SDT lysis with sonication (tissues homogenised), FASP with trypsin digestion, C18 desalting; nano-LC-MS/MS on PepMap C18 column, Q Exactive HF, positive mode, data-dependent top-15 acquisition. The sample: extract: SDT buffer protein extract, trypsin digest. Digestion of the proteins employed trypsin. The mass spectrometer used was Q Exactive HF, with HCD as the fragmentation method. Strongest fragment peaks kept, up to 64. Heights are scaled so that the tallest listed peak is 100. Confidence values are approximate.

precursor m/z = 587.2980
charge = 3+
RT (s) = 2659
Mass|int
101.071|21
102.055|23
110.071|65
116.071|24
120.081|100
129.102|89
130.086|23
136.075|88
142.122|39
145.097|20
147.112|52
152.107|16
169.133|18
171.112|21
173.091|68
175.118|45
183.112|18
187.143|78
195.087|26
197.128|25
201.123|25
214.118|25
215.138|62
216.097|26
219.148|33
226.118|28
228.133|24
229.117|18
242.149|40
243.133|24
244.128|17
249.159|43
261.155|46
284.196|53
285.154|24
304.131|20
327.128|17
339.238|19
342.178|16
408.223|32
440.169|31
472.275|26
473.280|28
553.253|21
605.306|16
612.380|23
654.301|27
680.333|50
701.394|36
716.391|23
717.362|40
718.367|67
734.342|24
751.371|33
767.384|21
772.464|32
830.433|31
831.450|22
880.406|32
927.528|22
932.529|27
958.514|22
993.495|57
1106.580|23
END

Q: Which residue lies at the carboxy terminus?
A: Lysine (K)

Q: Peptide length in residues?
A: The peptide has 17 residues.

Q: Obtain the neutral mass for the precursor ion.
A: By the relation M = (m/z − 1.00728) × 3, M is 1758.872 Da.

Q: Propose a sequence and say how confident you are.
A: LTNMGHILEAGGSAFNK
P(correct): 99%

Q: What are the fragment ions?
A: E immonium at 102.055, H immonium at 110.071, F immonium at 120.081, y1-H2O+ at 129.102, y1-NH3+ at 130.086, y1+ at 147.112, a2+ at 187.143, b2-H2O+ at 197.128, b2+ at 215.138, internal-GSA at 216.097, y2-NH3+ at 244.128, y2+ at 261.155, y3+ at 408.223, internal-NMGH at 440.169, y6-H2O+ at 605.306, b6+ at 654.301, y7+ at 680.333, y8-NH3+ at 734.342, y8+ at 751.371, b7+ at 767.384, y9+ at 880.406, y10+ at 993.495, y11+ at 1106.580

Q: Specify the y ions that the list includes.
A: y1, y2, y3, y7, y8, y9, y10 and y11.

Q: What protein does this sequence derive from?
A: 2-iminobutanoate/2-iminopropanoate deaminase-like isoform X2 (LOC116288938, A0A6P8HGF7, Actinia tenebrosa), residues 67 to 83.

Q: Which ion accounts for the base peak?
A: m/z 120.081 is F immonium: the immonium ion of phenylalanine.